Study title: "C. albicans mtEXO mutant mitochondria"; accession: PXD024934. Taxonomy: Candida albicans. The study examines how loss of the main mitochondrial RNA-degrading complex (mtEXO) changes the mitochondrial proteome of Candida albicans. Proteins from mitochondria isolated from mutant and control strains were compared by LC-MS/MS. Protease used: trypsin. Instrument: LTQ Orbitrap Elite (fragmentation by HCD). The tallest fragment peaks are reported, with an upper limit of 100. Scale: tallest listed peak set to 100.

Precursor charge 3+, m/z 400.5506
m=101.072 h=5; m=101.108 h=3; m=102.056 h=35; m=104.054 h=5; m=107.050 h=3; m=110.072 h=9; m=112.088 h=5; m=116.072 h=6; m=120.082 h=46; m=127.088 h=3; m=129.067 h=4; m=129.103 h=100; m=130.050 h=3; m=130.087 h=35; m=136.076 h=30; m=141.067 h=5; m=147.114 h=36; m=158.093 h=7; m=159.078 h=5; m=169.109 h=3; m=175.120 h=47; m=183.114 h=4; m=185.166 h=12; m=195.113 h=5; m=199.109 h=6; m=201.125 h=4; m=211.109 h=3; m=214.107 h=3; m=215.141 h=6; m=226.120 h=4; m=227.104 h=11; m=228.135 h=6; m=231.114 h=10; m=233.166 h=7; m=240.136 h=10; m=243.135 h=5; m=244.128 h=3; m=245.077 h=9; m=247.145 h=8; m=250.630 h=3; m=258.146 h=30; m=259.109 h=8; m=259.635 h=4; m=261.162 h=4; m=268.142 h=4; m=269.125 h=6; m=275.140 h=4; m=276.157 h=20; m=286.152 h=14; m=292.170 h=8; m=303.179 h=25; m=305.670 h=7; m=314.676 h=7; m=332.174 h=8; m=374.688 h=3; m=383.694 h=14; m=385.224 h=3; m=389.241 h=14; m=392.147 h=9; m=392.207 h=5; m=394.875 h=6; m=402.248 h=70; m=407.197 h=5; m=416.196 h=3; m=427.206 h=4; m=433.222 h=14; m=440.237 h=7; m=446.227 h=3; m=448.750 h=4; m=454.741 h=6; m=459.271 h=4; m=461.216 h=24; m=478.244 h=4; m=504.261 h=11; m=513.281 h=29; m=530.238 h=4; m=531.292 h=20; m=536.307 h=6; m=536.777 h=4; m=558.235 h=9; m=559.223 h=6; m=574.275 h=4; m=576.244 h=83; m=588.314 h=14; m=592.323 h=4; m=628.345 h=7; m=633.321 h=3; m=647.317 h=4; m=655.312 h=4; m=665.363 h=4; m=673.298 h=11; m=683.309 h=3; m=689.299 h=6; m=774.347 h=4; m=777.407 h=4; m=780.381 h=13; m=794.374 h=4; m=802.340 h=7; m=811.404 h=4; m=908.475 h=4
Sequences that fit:
* KYKDEFIEK 0.99
Modified residues: none
Elemental formula: C56H86N12O17
Mass error: +5.5 ppm
Matched intensity: 44%
Bonds covered: 7 of 8
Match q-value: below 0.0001
Source protein: dihydrolipoyllysine-residue succinyltransferase (KGD2, A0A1D8PTH3)
Residues: 254-262
Fragment annotation:
- 129.10: y1-18
- 402.25: b3-18
- 120.08: immonium F
- 147.11: y1
- 130.09: y1-17
- 102.06: immonium E
- 258.15: y2-18
- 136.08: immonium Y
- 276.16: y2
- 389.24: y3
- 780.38: y6
- 392.15: int. DEF
- 292.17: b2
- 536.31: y4
- 394.88: p-17^3+
- 454.74: y7^2+
- 407.20: int. YKD
- 275.14: b2-17
- 908.48: y7
- 811.40: b6
- 665.36: y5
- 794.37: b6-17
- 259.64: b4-17^2+
- 101.11: a1
- 446.23: y7-17^2+